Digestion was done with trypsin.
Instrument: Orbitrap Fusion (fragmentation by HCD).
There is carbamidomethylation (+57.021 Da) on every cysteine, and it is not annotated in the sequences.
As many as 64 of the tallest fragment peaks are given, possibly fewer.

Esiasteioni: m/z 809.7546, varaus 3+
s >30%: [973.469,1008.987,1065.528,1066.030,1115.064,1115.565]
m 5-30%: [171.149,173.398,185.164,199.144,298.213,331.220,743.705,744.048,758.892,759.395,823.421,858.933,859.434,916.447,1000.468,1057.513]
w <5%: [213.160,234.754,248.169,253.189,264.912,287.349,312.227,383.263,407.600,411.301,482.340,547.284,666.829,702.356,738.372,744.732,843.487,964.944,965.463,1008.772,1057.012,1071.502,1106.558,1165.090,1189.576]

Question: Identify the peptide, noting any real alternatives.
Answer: VVVLANDAELASNVEQESLDRR
Posterior probability: 99%

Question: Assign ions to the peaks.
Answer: 1115.565 -> y20^2+i | 1008.987 -> y18^2 | 1066.030 -> y19^2+i | 1065.528 -> y19^2 | 1115.064 -> y20^2 | 973.469 -> y17^2 | 199.144 -> b2 | 859.434 -> y15^2+i | 171.149 -> a2 | 298.213 -> b3 | 916.447 -> y16^2 | 858.933 -> y15^2 | 823.421 -> y14^2 | 759.395 -> y13^2+i | 331.220 -> y2 | 1000.468 -> y18-17^2 | 758.892 -> y13^2 | 185.164 -> internal VL-28 | 411.301 -> b4 | 213.160 -> internal VL | 1106.558 -> y20-17^2 | 964.944 -> y17-17^2 | 702.356 -> y12^2 | 312.227 -> internal VVL | 666.829 -> y11^2 | 482.340 -> b5 | 1057.012 -> y19-17^2

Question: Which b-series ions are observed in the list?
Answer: b2, b3, b4 and b5.